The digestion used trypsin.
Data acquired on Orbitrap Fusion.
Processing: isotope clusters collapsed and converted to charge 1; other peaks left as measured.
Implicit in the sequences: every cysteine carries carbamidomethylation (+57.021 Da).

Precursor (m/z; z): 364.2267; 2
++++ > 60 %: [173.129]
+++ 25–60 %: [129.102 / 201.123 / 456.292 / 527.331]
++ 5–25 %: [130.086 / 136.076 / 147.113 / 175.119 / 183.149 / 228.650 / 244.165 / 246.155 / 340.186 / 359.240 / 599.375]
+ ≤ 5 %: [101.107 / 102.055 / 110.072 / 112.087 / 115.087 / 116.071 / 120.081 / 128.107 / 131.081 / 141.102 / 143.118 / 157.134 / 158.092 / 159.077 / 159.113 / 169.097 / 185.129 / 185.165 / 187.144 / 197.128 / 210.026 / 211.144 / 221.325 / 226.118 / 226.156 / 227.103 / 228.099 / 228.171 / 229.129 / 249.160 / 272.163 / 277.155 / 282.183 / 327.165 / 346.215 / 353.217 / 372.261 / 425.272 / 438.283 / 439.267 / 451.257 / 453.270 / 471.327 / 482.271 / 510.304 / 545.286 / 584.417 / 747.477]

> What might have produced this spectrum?
SLAPIAR
Estimated confidence: highly likely
Next best: none in contention

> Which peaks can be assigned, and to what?
m/z 112.087: immonium R-NH3
m/z 141.102: internal AP-CO
m/z 157.134: internal LA-CO
m/z 158.092: y1-NH3
m/z 169.097: internal AP
m/z 173.129: a2
m/z 175.119: y1
m/z 183.149: internal PI-CO
m/z 185.129: internal LA
m/z 201.123: b2
m/z 211.144: internal PI
m/z 228.650: y4 2+
m/z 229.129: y2-NH3
m/z 244.165: a3
m/z 246.155: y2
m/z 272.163: b3
m/z 282.183: internal LAP
m/z 353.217: internal APIA
m/z 359.240: y3
m/z 438.283: y4-H2O
m/z 439.267: y4-NH3
m/z 456.292: y4
m/z 510.304: y5-NH3
m/z 527.331: y5

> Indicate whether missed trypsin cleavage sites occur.
None were missed.

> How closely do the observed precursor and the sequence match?
Calc. m/z 364.2267, error 0.0 ppm.

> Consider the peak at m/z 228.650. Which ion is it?
The identity of the m/z 228.650 peak is y4 2+: the last 4 residues (PIAR), charge 2+.